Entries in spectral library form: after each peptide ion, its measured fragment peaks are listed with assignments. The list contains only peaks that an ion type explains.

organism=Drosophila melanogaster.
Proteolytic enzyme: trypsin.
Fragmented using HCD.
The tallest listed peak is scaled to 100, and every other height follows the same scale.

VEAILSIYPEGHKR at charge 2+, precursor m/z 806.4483
110.072 12 imm. H
136.076 11 imm. Y
157.134 12 internal AI-28
175.120 22 y1
185.129 12 internal AI
201.088 6 internal EA
201.124 24 a2
229.119 56 b2
298.213 7 internal AIL
300.156 91 b3
303.215 5 y2
314.173 11 internal EAI
385.246 32 a4
413.241 34 b4
427.258 10 internal EAIL
497.296 13 y4
526.328 6 b5
595.347 14 b6-18
706.366 6 y6-17
723.393 78 y6
886.456 79 y7
999.539 31 y8
1086.573 100 y9
1199.658 64 y10
1312.743 7 y11
1383.777 8 y12
Certainty: 0.99

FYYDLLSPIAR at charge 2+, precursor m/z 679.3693
120.082 100 imm. F
136.076 87 imm. Y
175.120 15 y1
201.125 9 internal LS
279.098 8 internal YD
283.145 56 a2
311.140 19 b2
442.162 9 internal YYD
456.294 13 y4
543.328 33 y5
656.412 33 y6
769.496 27 y7
884.522 31 y8
1047.587 49 y9
1210.658 5 y10
Certainty: 0.90

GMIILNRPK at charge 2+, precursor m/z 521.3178
129.103 13 y1-18
130.087 4 y1-17
147.113 7 y1
161.075 22 a2
189.070 42 b2
199.181 20 internal II-28
227.176 11 internal II
228.135 7 internal LN
244.166 5 y2
271.152 3 internal NR
302.154 40 b3
370.743 4 y6(2+)
384.237 9 internal LNR
400.268 5 y3
427.285 5 y7(2+)
439.256 4 b8-18(2+)
497.284 4 y4-17
497.321 5 internal ILNR
514.312 37 y4
627.396 100 y5
723.455 8 y6-17
740.480 84 y6
853.566 29 y7
Certainty: 0.99

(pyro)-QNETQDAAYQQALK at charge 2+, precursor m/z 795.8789
101.072 8 imm. Q
102.056 12 imm. E
129.103 19 y1-18
130.087 17 y1-17
136.076 14 imm. Y
147.114 47 y1
226.083 29 b2
230.115 20 internal TQ
244.093 10 internal NE
260.198 21 y2
292.131 8 internal YQ
315.131 9 internal QDA
327.131 14 a3
331.236 34 y3
338.100 22 b3-17
345.142 18 internal NET
355.127 34 b3
420.189 8 internal YQQ
438.163 44 b4-18
439.145 22 b4-17
441.283 8 y4-18
442.268 12 y4-17
456.174 55 b4
459.295 33 y4
491.227 10 internal AYQQ
566.223 16 b5-18
570.325 20 y5-17
584.235 19 b5
587.355 30 y5
681.252 18 b6-18
699.263 38 b6
750.418 77 y6
752.289 9 b7-18
753.276 10 b7-17
770.297 22 b7
821.456 80 y7
841.338 9 b8
892.493 59 y8
1007.520 100 y9
1118.551 17 y10-17
Certainty: 0.99

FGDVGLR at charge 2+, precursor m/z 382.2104
120.082 100 imm. F
158.093 3 y1-17
175.120 9 y1
177.103 10 a2
205.098 10 b2
271.178 2 y2-17
288.205 2 y2
320.125 9 b3
328.199 3 y3-17
345.226 16 y3
427.270 1 y4-17
444.295 34 y4
542.296 1 y5-17
559.323 22 y5
598.336 2 y6-18
599.320 1 y6-17
616.344 51 y6
Certainty: 0.99